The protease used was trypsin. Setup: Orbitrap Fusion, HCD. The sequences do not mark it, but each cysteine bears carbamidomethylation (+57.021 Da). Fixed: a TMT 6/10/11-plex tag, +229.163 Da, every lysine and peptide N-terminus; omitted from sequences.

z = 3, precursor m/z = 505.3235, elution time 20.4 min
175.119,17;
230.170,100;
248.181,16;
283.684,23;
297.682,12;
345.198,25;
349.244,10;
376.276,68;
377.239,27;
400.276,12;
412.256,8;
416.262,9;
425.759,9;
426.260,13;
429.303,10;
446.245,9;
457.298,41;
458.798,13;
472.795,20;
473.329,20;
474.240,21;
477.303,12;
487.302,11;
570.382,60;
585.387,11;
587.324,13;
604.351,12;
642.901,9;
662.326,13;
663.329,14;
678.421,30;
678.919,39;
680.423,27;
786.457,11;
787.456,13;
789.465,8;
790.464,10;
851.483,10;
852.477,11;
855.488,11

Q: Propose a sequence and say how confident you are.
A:
- DELKPPK (99%)

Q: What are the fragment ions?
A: y1 = 376.276 | y2 = 473.329 | y3 = 570.382 | y6 2+ = 585.387 | b1 = 345.198 | b2 = 474.240 | b3 = 587.324 | b4 2+ = 472.795 | a2 = 446.245 | cleaved tag = 230.170

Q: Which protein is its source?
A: Nuclear transcription factor Y subunit gamma (Nfyc, Q62725), residues 121 to 127.